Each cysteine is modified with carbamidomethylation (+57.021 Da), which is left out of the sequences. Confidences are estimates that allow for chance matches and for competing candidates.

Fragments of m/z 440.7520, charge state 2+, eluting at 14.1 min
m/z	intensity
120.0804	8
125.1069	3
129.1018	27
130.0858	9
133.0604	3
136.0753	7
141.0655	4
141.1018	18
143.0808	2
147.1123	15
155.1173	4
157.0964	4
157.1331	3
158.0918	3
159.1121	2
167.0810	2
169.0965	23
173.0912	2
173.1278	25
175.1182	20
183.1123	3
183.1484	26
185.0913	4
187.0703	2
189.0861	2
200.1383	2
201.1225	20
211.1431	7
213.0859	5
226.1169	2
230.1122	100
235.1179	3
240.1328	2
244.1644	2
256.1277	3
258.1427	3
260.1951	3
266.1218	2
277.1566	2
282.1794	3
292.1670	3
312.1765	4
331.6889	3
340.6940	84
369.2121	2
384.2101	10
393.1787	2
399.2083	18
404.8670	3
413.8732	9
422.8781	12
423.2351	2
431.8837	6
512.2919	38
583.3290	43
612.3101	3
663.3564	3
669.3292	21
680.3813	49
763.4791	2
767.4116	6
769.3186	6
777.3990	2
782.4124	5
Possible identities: {"LSPALSHR": "firm"}
Elemental formula: C38H65N13O11; Precursor mass error: -3.6 ppm; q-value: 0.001; Source protein: Myopalladin (Mypn, Q5DTJ9); Residues: 1041-1048; Measured neutral mass: 879.489 Da
Fragment ions:
- 175.1182: y1
- 312.1765: y2
- 399.2083: y3
- 512.2919: y4
- 583.3290: y5
- 292.1670: y5^2
- 680.3813: y6
- 340.6940: y6^2
- 767.4116: y7
- 384.2101: y7^2
- 201.1225: b2
- 369.2121: b4
- 158.0918: y1-17
- 663.3564: y6-17
- 331.6889: y6-18^2
- 183.1123: b2-18
- 173.1278: a2
- 141.1018: internal PA-28
- 157.0964: internal SP-28
- 167.0810: internal SP-18
- 169.0965: internal PA
- 185.0913: internal SP
- 256.1277: internal SPA
- 282.1794: internal PAL

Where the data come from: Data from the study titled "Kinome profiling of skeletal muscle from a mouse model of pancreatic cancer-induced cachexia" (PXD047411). Sampled organism(s): Mus musculus. Sample conditions: strain: C57BL/6J; material: quadriceps muscle; extract: multiplexed kinase inhibitor bead enrichment. Proteins were digested with trypsin. The fragmentation method was HCD, and the measurements were made on Q Exactive HF.